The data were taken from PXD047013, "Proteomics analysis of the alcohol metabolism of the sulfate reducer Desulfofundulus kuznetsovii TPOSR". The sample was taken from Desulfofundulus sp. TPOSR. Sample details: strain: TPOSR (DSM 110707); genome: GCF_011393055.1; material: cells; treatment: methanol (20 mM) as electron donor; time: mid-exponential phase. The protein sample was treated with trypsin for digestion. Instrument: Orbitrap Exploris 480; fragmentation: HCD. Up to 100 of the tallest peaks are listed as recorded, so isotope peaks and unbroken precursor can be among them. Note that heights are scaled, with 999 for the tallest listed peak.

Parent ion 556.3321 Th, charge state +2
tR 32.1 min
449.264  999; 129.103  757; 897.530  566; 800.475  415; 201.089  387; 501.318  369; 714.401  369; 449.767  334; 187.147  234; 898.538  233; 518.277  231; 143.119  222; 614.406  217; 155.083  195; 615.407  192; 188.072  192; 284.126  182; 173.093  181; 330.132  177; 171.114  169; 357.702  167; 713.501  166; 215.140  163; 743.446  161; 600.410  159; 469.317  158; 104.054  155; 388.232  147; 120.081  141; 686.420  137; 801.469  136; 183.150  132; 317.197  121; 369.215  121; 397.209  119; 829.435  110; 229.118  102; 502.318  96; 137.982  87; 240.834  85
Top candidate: LTPGEILAAAR (prob. 0.99)
Modified residues: none
Elemental formula: C49H86N14O15
Backbone bonds with an ion: 7 of 10
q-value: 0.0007
Order not shown by the fragments: L1-T2, A9-R11
Annotated peaks: 155.083: int. PG; 187.147: a2; 215.140: b2; 284.126: int. PGE; 317.197: y3; 369.215: b4; 388.232: y4; 397.209: int. PGEI; 449.264: y9 2+; 449.767: y9 2+ iso1; 501.318: y5; 502.318: y5 iso1; 614.406: y6; 743.446: y7; 800.475: y8; 897.530: y9; 898.538: y9 iso1